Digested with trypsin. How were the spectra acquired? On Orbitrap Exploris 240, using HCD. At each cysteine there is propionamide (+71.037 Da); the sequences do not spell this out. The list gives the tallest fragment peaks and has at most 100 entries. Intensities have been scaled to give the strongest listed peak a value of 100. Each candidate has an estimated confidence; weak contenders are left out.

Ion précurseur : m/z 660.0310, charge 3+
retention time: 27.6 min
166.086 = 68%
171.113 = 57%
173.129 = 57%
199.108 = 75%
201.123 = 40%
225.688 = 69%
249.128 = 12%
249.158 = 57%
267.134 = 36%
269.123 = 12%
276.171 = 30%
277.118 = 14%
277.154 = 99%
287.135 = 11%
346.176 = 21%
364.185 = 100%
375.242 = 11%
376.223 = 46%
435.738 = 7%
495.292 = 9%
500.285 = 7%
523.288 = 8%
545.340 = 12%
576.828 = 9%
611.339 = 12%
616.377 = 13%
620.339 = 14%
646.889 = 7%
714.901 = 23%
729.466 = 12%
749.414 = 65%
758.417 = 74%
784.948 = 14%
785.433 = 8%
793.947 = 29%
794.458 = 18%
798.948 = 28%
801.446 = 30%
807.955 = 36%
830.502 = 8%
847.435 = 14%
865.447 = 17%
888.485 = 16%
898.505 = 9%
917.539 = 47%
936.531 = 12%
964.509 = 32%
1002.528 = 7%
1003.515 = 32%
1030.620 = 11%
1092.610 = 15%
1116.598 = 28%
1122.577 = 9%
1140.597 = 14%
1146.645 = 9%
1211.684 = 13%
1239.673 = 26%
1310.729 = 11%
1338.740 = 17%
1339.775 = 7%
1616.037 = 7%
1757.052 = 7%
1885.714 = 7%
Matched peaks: y1 (166.086); int(PT-28) (171.113); int(PT) (199.108); y2-18 (249.128); a2 (249.158); y2 (267.134); int(FK) (276.171); b2 (277.154); y3-18 (346.176); y3 (364.185); b3 (376.223); a4 (495.292); b4 (523.288); b12(2+) (714.901); b13-18(2+) (749.414); b13(2+) (758.417); b14-18(2+) (798.948); b14(2+) (807.955); b16-17(2+) (898.505); b9 (1146.645)
Suggested sequence: YLVFKPLREPGQSVPTF
How sure: 0.99
Mods: none
Molecular formula: C95H144N22O24
Calculated monoisotopic mass: 1977.0724 Da
Backbone bonds with an ion: 9 of 16
Peptide ends: one end was not made by the enzyme